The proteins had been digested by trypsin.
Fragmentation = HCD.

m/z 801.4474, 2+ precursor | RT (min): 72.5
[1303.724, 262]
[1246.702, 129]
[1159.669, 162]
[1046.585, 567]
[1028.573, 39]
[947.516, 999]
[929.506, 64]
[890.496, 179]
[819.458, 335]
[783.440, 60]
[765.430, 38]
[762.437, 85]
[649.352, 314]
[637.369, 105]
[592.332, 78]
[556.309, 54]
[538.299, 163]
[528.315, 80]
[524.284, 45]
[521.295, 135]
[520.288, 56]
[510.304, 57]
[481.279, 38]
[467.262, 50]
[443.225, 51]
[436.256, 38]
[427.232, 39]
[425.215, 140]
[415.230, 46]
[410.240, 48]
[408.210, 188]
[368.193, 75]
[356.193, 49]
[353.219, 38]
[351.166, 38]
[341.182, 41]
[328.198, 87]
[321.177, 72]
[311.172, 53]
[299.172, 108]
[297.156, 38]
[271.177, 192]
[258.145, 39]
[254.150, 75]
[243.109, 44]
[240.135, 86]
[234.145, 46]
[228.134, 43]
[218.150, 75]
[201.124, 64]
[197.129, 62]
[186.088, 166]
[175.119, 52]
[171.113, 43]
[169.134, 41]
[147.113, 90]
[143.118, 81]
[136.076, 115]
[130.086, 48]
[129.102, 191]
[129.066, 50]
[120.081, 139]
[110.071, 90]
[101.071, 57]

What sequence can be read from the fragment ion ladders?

Charge 2+ and m/z 801.4474 put the neutral mass of the precursor at 1600.880 Da.

y ladder, starting at 19.018 for water plus a proton, read from the C-terminus:
y1 147.113: +128.095 = K
y2 234.145: +87.032 = S
y3 321.177: +87.032 = S
y4 408.210: +87.033 = S
y5 521.295: +113.085 = L/I
y6 592.332: +71.037 = A
y7 649.352: +57.020 = G
y8 762.437: +113.085 = L/I
y9 819.458: +57.021 = G
y10 890.496: +71.038 = A
y11 947.516: +57.020 = G
y12 1046.585: +99.069 = V
y13 1159.669: +113.084 = L/I
y14 1246.702: +87.033 = S
y15 1303.724: +57.022 = G
Taking the last y ion from MH+ leaves 298.16 = residues left unassigned

b ions, from the N-terminus, starting at a proton (1.007):
b? 129.066: +128.059 = a gap (could be Q, or A + G, in either order)
b? 186.088: +57.022 = G
b? 299.172: +113.084 = L/I
b? 356.193: +57.021 = G
b? 443.225: +87.032 = S
b? 556.309: +113.084 = L/I
b? 783.440: +227.131 = a gap (could be A + R, or L/I + N, or Q + V, in either order)

Partial sequence: <128.059>GLGSLVGAGLGALSSSK. Read L as L or I.

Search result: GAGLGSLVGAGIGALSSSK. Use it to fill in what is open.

Gap 128.059 -> GA (128.059)
Calculated mass 1600.878 Da; observed 1600.880 Da.

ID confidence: 0.99
Assignments:
947.516 → y11
1046.585 → y12
819.458 → y9
649.352 → y7
1303.724 → y15
271.177 → a4
129.102 → y1-H2O
408.210 → y4
890.496 → y10
186.088 → b3
538.299 → b7-H2O
1159.669 → y13
425.215 → b6-H2O
521.295 → y5
1246.702 → y14
299.172 → b4
637.369 → b8-H2O
147.113 → y1
328.198 → a5
240.135 → internal-LGS-H2O
762.437 → y8
143.118 → internal-GL-CO
528.315 → a7
592.332 → y6
321.177 → y3
201.124 → internal-SL
929.506 → y11-H2O
783.440 → b10
101.071 → a2
556.309 → b7
443.225 → b6
129.066 → b2
356.193 → b5
130.086 → y1-NH3
415.230 → a6
234.145 → y2
171.113 → internal-GL
228.134 → internal-GLG
1028.573 → y12-H2O
258.145 → internal-LGS
765.430 → b10-H2O